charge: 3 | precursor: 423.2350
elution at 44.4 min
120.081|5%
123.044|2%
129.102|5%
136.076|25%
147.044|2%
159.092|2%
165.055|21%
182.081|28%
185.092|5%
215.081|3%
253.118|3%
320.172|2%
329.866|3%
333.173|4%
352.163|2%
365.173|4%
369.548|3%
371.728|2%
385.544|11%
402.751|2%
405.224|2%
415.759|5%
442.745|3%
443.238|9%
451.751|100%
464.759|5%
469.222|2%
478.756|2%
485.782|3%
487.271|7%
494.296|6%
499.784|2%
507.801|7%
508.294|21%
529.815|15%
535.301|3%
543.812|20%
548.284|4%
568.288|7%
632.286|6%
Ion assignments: y1 (182.081) | y2 (253.118) | b7(2+) (451.751) | b8(2+) (508.294) | b9(2+) (543.812) | b7-18(2+) (442.745) | b7-17(2+) (443.238) | b8-17(2+) (499.784) | b9-17(2+) (535.301) | immonium F (120.081) | immonium Y (136.076)
First choice: RRKQFADIAY
Probability: 0.90
Calculated monoisotopic mass: 1266.6833 Da
Mass error: -0.1 ppm
Explained intensity: 61%
Cleavages seen: 3 of 9
Source protein: Phenylalanine-4-hydroxylase (PAH, P00439)
Organism: Homo sapiens
Neutral mass: 1266.683 Da
Residues the ladder does not order: R1-D7

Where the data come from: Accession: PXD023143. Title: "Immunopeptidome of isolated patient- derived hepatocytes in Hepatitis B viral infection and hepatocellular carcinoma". organism=Homo sapiens. Sample conditions: extract: HLA-I bound peptides (immunoprecipitation). The peptides were not produced by a protease digestion step. Measured on Orbitrap Fusion Lumos (HCD).